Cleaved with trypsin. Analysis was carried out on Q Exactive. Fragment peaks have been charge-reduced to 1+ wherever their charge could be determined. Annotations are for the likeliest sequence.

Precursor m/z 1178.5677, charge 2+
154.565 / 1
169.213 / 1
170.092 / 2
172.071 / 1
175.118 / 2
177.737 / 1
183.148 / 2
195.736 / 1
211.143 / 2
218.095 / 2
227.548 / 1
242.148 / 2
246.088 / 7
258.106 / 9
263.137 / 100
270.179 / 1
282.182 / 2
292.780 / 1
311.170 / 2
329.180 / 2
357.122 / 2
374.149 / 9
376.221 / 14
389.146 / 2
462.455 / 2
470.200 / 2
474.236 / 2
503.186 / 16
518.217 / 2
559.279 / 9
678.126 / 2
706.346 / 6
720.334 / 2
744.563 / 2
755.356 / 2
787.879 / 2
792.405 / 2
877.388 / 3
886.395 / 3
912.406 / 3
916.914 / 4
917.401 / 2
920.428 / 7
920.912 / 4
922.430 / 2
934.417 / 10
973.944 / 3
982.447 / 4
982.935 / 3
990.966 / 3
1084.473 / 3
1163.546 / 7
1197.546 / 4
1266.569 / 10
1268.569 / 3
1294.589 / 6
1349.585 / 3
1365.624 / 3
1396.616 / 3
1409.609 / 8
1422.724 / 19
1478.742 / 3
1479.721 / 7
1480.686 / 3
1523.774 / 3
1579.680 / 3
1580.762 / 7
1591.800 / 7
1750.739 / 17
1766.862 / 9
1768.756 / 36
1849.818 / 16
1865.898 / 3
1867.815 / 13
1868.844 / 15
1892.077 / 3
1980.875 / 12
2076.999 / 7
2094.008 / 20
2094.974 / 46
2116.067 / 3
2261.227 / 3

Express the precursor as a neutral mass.
2355.121 Da, where the mass equals 2 times (m/z − 1.00728).

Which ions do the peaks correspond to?
263.137 is y2 | 376.221 is y3 | 246.088 is b2 | 374.149 is b3 | 503.186 is b4 | 1163.546 is b10 | 1294.589 is b11 | 1409.609 is b12 | 1768.756 is b16 | 1867.815 is b17 | 934.417 is b17++ | 990.966 is b18++ | 2094.008 is b19 | 357.122 is b3-NH3 | 1579.680 is b14-H2O | 1750.739 is b16-H2O | 1849.818 is b17-H2O | 982.447 is b18-NH3++ | 218.095 is a2 | 172.071 is NG internal | 183.148 is PI-CO internal | 211.143 is PI internal | 258.106 is QE internal | 270.179 is GVL internal | 282.182 is PIA internal | 389.146 is MQE internal

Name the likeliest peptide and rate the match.
NMQEPIALHEMDTSNGVLLPF
Probability correct: 99%
Runners-up: none found

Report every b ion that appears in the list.
b2, b3, b4, b10, b11, b12, b16, b17, b18 and b19.

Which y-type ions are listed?
y2 and y3.

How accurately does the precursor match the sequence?
Computed m/z 1178.5692, giving -1.3 ppm error.

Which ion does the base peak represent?
The identity of the m/z 263.137 peak is y2: the last 2 residues (PF), charge 1+.